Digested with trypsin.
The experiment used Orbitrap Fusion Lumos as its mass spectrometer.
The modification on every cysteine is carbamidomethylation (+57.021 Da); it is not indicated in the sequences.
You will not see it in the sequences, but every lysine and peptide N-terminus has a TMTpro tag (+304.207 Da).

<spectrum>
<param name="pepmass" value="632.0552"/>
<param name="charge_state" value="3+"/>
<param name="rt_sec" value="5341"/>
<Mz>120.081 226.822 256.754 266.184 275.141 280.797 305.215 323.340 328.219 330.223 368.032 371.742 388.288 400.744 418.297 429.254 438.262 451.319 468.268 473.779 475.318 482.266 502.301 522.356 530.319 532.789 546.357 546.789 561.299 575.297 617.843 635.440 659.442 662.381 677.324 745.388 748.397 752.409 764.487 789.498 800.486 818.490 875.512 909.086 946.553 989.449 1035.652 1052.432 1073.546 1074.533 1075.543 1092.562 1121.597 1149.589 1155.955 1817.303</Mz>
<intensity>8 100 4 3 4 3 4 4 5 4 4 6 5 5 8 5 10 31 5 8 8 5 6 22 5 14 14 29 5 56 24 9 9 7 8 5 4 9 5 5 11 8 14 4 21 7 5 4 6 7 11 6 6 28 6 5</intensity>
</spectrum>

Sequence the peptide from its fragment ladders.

Neutral precursor mass: 1893.144 Da, from m/z 632.0552 at charge 3+.

From a start of water plus a proton (19.018), the y ions read from the C-terminal end:
y1 451.319: +432.301 = K(+304.21)
y2 522.356: +71.037 = A
y3 635.440: +113.084 = L/I
y4 764.487: +129.047 = E
Spacing between the final y ion and MH+: 1129.66 = a stretch that the mass alone does not identify

b series, reading in from the N-terminus, initial value a proton (1.007):
b1 418.297: +417.290 = L/I with the terminal +304.21
b2 546.357: +128.060 = Q
b3 659.442: +113.085 = L/I
b5 875.512: +216.070 = a gap, perhaps D + T, or E + S
b6 946.553: +71.041 = A

The complement of y 764.487 lies 184.12 from b 946.553: a gap, perhaps A + L/I

The steps fix LQL[216.070 Da]A[184.12 Da]ELAK, where a mass stands for residues that they leave open. I and L are not distinguished.

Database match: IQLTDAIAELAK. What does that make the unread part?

The gap of 216.070 is TD, calculated 216.075.
The gap of 184.12 is IA, calculated 184.121.
The whole peptide comes to 1893.143 Da, against 1893.144 measured.

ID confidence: 99%
Assigned peaks: {"451.319": "y(1)", "522.356": "y(2)", "635.440": "y(3)", "764.487": "y(4)", "418.297": "b(1)", "546.357": "b(2)", "659.442": "b(3)", "875.512": "b(5)", "946.553": "b(6)", "818.490": "y(5)-NH3", "305.215": "intact tag"}